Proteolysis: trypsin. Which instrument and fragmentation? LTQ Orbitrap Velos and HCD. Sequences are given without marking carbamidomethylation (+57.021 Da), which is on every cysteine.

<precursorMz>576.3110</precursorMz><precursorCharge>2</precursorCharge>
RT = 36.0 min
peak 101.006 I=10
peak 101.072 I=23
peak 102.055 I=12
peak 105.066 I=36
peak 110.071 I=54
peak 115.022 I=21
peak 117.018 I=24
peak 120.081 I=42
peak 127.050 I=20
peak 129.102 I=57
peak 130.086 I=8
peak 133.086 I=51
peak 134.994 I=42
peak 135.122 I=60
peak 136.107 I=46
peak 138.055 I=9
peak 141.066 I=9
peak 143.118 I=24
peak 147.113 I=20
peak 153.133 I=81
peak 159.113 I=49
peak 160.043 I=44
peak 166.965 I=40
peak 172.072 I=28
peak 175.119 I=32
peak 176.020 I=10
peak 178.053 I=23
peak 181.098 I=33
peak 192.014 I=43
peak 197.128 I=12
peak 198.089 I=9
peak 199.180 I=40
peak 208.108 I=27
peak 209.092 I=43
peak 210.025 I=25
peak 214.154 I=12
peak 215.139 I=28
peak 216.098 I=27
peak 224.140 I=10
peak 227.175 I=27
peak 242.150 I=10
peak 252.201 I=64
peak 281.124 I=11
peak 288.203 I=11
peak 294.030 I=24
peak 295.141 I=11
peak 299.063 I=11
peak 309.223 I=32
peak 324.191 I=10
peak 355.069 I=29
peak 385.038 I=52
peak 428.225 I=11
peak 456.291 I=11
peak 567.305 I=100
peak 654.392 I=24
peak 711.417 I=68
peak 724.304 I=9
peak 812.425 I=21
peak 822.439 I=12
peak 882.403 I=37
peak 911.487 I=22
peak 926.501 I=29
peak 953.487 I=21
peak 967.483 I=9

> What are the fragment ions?
101.072 is a1, 120.081 is imm. F, 135.122 is y1-H2O, 136.107 is y1-NH3, 153.133 is y1, 208.108 is b2-H2O, 209.092 is b2-NH3, 252.201 is y2, 295.141 is b3-H2O, 309.223 is y3, 456.291 is y4, 567.305 is prec-H2O++, 654.392 is y6, 711.417 is y7, 822.439 is y8-NH3, 882.403 is b9-H2O, 926.501 is y9

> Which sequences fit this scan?
QPSQGPTFGVK(+6.02) (99%)

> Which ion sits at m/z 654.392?
Peak m/z 654.392 -> y6: the last 6 residues (PTFGVK), charge 1+.